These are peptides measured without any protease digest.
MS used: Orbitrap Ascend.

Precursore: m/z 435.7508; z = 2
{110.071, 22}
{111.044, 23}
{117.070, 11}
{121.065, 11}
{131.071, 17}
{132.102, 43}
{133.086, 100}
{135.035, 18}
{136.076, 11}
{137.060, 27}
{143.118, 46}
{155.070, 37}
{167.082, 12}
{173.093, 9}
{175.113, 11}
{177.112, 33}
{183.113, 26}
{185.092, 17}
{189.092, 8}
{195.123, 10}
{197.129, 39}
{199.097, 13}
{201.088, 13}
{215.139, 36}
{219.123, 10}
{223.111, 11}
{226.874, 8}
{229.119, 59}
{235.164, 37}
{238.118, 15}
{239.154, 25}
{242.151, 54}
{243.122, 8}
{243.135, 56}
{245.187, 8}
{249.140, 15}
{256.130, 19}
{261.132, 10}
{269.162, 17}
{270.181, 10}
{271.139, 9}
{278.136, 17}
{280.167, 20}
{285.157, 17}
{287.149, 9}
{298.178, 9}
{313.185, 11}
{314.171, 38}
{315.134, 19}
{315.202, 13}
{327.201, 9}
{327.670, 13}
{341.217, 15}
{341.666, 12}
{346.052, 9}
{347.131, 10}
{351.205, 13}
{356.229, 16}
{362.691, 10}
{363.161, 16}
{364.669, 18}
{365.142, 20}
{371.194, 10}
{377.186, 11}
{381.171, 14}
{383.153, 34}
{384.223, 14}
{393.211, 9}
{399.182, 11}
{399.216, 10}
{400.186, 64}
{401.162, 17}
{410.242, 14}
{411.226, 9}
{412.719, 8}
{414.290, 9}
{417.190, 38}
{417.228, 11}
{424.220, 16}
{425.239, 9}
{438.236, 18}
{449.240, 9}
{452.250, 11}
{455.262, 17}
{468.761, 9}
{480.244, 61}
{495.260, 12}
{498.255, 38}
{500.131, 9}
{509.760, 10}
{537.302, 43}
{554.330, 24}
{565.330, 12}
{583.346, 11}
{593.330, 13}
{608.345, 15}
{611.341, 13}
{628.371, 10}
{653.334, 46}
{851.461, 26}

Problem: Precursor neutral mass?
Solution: Evaluating 2 × (m/z − 1.00728) gives 869.487 Da.

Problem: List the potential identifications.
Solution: LEAPSIQI
P(correct): 0.95

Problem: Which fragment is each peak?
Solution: 132.102 -> y1, 215.139 -> a2, 242.151 -> y2-H2O, 243.135 -> b2, 314.171 -> b3, 393.211 -> b4-H2O, 411.226 -> b4, 480.244 -> b5-H2O, 498.255 -> b5, 583.346 -> a6, 593.330 -> b6-H2O, 611.341 -> b6, 628.371 -> y6